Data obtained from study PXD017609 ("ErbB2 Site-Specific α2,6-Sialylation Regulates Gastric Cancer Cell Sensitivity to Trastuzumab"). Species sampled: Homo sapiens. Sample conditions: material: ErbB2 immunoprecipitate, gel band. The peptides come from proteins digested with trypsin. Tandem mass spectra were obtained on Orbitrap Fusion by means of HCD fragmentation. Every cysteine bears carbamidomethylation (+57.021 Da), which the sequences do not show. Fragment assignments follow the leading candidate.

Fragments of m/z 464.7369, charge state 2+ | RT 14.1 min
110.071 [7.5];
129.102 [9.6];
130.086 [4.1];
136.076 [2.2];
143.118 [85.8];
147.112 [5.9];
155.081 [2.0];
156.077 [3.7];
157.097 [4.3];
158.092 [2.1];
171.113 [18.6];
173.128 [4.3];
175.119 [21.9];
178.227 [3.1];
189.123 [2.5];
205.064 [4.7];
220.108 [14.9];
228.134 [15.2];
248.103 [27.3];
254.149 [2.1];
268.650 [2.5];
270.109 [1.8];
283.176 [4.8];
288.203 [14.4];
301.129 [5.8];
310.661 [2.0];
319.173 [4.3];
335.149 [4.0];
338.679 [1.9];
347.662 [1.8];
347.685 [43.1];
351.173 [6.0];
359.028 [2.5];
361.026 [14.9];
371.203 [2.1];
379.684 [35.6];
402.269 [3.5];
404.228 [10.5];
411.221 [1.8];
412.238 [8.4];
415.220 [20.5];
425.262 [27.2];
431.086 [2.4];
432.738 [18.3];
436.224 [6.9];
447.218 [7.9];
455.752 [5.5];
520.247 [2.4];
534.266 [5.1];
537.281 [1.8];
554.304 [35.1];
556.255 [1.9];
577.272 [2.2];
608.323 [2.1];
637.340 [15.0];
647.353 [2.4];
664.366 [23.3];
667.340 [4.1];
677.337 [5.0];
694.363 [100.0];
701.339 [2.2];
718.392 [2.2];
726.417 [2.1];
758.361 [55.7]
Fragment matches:
175.119	y1
288.203	y2
425.262	y3
554.304	y4
701.339	y5
351.173	y5(2+)
758.361	y6
379.684	y6(2+)
436.224	y7(2+)
171.113	b2
228.134	b3
158.092	y1-17
537.281	y4-17
268.650	y4-18(2+)
637.340	y5-64
319.173	y5-64(2+)
694.363	y6-64
347.685	y6-64(2+)
404.228	y7-64(2+)
577.272	b6-64
143.118	a2
432.738	precursor-64(2+)
205.064	GM[Oxidation] internal
110.071	Imm-H
Proposed sequence: GLGM[Oxidation]EHLR, confident, 99%
Chemical formula: C38H65N13O12S; Mass error: -0.4 ppm; Backbone bonds with an ion: 7 of 7; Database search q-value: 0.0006; Source protein: Receptor tyrosine-protein kinase erbB-2 (ERBB2, P04626); Species: Homo sapiens; Measured neutral mass: 927.459 Da; Cleavage: one end was not made by the enzyme